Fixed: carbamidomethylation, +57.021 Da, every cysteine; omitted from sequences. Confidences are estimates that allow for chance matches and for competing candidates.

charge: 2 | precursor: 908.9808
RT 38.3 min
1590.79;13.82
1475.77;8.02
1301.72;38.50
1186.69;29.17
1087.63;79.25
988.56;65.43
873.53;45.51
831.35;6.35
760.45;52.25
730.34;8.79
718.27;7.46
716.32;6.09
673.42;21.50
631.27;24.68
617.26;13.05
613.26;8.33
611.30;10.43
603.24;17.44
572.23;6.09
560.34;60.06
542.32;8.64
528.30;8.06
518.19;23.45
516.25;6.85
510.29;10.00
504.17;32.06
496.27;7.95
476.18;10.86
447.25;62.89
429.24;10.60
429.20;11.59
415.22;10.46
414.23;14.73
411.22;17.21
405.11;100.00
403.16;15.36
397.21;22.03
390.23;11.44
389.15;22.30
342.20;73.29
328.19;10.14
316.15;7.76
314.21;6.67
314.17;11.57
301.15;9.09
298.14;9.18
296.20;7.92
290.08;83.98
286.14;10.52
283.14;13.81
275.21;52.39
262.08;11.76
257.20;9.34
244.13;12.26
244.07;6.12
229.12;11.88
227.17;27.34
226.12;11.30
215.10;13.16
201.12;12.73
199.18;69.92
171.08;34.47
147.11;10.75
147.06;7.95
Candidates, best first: unassigned

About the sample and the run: The analysed material came from Flavobacterium johnsoniae UW101. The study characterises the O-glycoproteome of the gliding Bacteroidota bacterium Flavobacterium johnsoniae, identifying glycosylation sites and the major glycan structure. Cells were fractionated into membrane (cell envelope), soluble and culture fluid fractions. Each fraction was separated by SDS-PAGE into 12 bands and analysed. The sample: strain: UW101; material: soluble fraction; extract: SDS-PAGE gel bands, trypsin digest. Proteins were digested with trypsin. Spectra from Orbitrap Fusion Lumos.